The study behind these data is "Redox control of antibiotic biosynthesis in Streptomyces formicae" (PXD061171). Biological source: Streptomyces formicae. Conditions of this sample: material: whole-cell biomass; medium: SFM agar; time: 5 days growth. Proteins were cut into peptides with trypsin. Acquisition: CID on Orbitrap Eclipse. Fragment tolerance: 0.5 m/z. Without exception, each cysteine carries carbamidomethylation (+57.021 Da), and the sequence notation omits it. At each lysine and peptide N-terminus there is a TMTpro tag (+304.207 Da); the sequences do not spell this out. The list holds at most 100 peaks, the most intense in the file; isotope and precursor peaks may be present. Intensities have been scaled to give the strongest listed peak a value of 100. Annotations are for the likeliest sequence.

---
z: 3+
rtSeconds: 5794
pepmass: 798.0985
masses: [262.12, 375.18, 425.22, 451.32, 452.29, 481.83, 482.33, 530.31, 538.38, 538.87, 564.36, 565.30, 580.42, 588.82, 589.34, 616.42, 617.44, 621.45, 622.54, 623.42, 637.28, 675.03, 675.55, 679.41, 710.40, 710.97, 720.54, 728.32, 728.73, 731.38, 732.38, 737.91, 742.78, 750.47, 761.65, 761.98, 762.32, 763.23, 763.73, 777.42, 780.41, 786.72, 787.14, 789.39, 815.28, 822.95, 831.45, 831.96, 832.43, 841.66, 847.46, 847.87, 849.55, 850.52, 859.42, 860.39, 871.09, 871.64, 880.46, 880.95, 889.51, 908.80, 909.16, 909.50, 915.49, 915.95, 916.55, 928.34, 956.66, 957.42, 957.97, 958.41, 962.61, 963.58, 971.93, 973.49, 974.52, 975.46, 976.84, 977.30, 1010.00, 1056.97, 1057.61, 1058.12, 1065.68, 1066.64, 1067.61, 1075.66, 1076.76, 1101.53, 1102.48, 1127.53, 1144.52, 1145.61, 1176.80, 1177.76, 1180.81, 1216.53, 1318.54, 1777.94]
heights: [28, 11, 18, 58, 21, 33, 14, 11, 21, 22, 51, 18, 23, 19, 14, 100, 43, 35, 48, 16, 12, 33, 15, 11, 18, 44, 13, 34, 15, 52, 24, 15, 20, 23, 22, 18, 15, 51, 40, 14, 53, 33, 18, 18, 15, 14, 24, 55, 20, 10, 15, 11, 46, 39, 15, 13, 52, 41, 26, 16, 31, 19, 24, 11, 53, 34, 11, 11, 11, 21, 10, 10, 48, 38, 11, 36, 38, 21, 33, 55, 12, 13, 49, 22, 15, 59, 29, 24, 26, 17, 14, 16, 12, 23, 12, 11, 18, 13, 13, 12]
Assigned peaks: 262.12 y2+; 375.18 y3+; 616.42 y6+; 731.38 y7+; 859.42 y8+; 973.49 y9+; 1101.53 y11+; 1216.53 y12+; 750.47 b4+; 849.55 b5+; 962.61 b6+; 1075.66 b7+; 1176.80 b8+; 675.03 b10++; 710.40 b11++; 831.96 b13++; 538.38 a2+; 617.44 y6+ isotope; 732.38 y7+ isotope; 1102.48 y11+ isotope; 1177.76 b8+ isotope
Leading candidate: FNALVILTDGANQDPGSISR
How sure: almost certain, 99%
Alternative assignments: nothing close
Modified residues: only the fixed ones; Monoisotopic mass: 2391.2719 Da; Backbone bonds with an ion: 13 of 19; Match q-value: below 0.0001; Protein: VWFA domain-containing protein (KY5_1103, A0A291Q310); Organism: Streptomyces formicae; Precursor neutral mass: 2391.274 Da